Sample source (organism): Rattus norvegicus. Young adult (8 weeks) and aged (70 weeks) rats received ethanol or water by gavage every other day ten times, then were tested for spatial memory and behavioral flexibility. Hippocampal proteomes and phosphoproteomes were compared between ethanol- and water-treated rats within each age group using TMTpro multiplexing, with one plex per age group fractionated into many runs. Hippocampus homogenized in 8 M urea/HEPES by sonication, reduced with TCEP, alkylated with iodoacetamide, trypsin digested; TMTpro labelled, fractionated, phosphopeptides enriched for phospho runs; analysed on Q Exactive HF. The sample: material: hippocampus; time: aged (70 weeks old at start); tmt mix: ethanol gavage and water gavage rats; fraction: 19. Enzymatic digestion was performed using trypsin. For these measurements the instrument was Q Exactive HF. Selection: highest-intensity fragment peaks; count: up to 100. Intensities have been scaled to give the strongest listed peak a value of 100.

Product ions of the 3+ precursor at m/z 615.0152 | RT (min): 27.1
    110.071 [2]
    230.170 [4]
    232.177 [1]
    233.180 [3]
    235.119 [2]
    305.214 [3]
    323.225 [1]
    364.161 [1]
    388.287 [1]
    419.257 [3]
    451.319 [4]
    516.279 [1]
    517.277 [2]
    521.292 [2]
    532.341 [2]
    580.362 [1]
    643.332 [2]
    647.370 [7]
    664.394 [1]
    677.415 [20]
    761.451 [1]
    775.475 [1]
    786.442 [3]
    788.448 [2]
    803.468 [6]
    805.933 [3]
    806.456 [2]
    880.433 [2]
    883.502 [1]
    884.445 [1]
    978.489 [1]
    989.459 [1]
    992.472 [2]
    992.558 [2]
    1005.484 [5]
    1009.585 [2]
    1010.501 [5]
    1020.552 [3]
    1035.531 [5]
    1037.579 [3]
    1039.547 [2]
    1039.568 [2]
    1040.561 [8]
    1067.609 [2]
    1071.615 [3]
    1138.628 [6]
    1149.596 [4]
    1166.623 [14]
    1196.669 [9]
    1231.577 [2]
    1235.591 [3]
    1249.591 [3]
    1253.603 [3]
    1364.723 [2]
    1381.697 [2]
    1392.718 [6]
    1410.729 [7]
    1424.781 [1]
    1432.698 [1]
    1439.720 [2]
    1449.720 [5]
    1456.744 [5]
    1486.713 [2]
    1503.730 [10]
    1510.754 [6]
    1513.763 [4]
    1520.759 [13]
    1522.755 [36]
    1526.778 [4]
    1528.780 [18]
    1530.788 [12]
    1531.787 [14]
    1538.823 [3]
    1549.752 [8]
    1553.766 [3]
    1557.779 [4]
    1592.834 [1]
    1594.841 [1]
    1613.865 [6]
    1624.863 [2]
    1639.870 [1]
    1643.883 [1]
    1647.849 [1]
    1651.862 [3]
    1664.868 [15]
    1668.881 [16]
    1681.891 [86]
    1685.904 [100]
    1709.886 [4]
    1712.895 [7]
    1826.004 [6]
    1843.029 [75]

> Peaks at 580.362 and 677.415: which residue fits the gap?
Peak-to-peak difference 97.053; matches proline (P), residue mass 97.053.

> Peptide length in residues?
Length: 10 residues.

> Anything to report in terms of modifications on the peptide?
Yes, the peptide has a TMTpro tag on the N-terminus and a TMTpro tag on K10.

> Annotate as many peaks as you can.
451.319: y1 +K(+304.21) | 580.362: y2 +E | 677.415: y3 +P | 806.456: y4 +E | 1040.561: y6 +PH | 1196.669: y7 +R | 1424.781: y9 +LD | 419.257: b1 +(+304.21)-N | 532.341: b2 +L | 647.370: b3 +D | 803.468: b4 +R | 1037.579: b6 +PH | 1166.623: b7 +E | 1392.718: b9 +PE | 788.448: y4-H2O | 786.442: b4-NH3 | 883.502: b5-NH3 | 1020.552: b6-NH3 | 1149.596: b7-NH3 | 775.475: a4 | 1009.585: a6 | 1138.628: a7 | 1364.723: a9 | 1843.029: p | 110.071: immonium H | 305.214: whole tag

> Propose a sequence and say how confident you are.
(+304.21)-NLDRPHEPEK(+304.21) (firm, 99%)